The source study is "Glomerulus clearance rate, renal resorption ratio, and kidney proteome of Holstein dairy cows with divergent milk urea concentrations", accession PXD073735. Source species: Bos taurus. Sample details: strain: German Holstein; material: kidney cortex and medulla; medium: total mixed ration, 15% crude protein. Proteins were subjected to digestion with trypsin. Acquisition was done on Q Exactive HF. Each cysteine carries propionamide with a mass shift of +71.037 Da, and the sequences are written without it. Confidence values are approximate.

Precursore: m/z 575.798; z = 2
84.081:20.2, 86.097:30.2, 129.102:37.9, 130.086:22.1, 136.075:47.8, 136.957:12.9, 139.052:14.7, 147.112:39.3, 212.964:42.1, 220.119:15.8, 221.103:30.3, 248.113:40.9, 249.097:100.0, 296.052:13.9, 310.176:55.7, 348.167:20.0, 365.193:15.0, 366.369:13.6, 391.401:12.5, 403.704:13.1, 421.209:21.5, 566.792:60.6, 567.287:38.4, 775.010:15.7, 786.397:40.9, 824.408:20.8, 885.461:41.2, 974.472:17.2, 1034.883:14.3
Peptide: QHVSFIEYK (0.95)
PTMs: none
Formula: C54H79N13O15
Calculated monoisotopic mass: 1149.5819 Da
Share of listed intensity explained: 75%
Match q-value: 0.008
Organism: Bos taurus
Residues whose order the peaks leave open: Q1-H2, S4-E7
Ions assigned: 84.08 (immonium K-NH3) | 86.10 (immonium L/I) | 129.10 (y1-H2O) | 130.09 (y1-NH3) | 136.08 (immonium Y) | 147.11 (y1) | 248.11 (b2-H2O) | 249.10 (b2-NH3) | 310.18 (y2) | 348.17 (b3-NH3) | 365.19 (b3) | 421.21 (b7++) | 566.79 (prec-H2O++) | 567.29 (prec-NH3++) | 786.40 (y6) | 824.41 (b7-NH3) | 885.46 (y7)